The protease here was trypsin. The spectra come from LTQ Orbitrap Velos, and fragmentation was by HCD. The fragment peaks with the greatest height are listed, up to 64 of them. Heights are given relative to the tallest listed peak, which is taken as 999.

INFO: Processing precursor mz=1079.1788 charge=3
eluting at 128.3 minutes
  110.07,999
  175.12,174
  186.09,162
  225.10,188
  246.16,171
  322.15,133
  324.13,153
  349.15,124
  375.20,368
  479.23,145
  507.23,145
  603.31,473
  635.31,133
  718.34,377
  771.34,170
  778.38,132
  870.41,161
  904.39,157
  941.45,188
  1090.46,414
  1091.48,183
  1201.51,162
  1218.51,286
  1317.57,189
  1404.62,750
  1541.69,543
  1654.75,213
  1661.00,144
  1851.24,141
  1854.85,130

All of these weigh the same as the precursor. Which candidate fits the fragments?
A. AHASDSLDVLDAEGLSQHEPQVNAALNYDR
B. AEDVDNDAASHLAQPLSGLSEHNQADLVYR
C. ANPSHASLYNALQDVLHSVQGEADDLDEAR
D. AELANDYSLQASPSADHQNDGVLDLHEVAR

Which one? C, ANPSHASLYNALQDVLHSVQGEADDLDEAR. Count the b and y ions that match: 1 for A, 1 for B, 17 for C and 2 for D.

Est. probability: 0.99
Interpreted peaks: immonium H 110.07, y1 175.12, b2 186.09, int(SH) 225.10, y2 246.16, int(PSH) 322.15, int(YNA) 349.15, y3 375.20, a5 479.23, b5 507.23, y5 603.31, y6 718.34, y14 2+ 771.34, b8 778.38, y8 904.39, b9 941.45, y10 1090.46, y11-NH3 1201.51, y11 1218.51, y12 1317.57, y13 1404.62, y14 1541.69, y15 1654.75